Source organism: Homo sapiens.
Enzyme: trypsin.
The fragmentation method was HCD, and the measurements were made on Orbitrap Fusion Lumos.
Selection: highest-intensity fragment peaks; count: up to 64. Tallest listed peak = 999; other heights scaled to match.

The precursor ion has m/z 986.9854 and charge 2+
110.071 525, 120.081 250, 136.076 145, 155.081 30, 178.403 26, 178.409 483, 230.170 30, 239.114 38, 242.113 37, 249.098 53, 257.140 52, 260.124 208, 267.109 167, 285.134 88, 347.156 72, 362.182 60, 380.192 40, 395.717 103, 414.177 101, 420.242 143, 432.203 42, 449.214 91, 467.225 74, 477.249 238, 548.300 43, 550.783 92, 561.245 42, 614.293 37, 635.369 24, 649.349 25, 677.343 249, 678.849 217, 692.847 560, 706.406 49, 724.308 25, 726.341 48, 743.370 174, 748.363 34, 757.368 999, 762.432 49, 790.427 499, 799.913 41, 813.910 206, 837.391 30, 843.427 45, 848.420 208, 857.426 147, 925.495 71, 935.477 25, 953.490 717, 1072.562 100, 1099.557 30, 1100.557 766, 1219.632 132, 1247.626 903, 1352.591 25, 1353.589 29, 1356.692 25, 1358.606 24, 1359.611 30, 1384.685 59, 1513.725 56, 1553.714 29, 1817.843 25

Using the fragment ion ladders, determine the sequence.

The precursor, m/z 986.9854 with charge state 2+, has neutral mass 1971.956 Da.

The y series is read from the C-terminus and starts from water plus a proton (19.018):
y? 260.124: +241.106 = residues not identified by this step
y? 347.156: +87.032 = S
y? 726.341: +379.185 = residues not identified by this step
y? 1553.714: +827.373 = residues not identified by this step
Last y ion to MH+: 419.25 = D with the terminal +304.21

For the b series, read from the N-terminus and start from a proton (1.007):
b1 420.242: +419.235 = D with the terminal +304.21
b2 548.300: +128.058 = Q
b3 677.343: +129.043 = E
b4 790.427: +113.084 = L/I
b5 953.490: +163.063 = Y
b6 1100.557: +147.067 = F
b7 1247.626: +147.069 = F
b8 1384.685: +137.059 = H
b9 1513.725: +129.040 = E

Between the cleavages of b 1513.725 and y 347.156, by the precursor mass: 113.09 = L/I

So far the sequence reads [+304.2071]-DQELYFFHELS<gap 241.106>, with masses in place of the unread parts. Read L as L or I.

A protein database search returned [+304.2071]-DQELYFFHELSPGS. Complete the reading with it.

Gap 241.106 -> PGS (241.106)
The whole peptide comes to 1971.954 Da, against 1971.956 measured.

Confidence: very strong
Explained peaks: 260.124 (y3) | 347.156 (y4) | 726.341 (y7) | 1553.714 (y13) | 420.242 (b1) | 548.300 (b2) | 677.343 (b3) | 790.427 (b4) | 953.490 (b5) | 1100.557 (b6) | 1247.626 (b7) | 1384.685 (b8) | 692.847 (b8^2+) | 1513.725 (b9) | 757.368 (b9^2+) | 813.910 (b10^2+) | 857.426 (b11^2+) | 242.113 (y3-H2O) | 935.477 (b5-H2O) | 748.363 (b9-H2O^2+) | 848.420 (b11-H2O^2+) | 649.349 (a3) | 762.432 (a4) | 925.495 (a5) | 1072.562 (a6) | 1219.632 (a7) | 1356.692 (a8) | 155.081 (int. PG) | 239.114 (int. HE-CO) | 249.098 (int. HE-H2O) | 257.140 (int. FH-CO) | 267.109 (int. HE) | 285.134 (int. FH) | 362.182 (int. HEL-H2O) | 380.192 (int. HEL) | 414.177 (int. FHE) | 432.203 (int. FFH) | 467.225 (int. HELS) | 561.245 (int. FFHE) | 110.071 (H immonium) | 120.081 (F immonium) | 136.076 (Y immonium)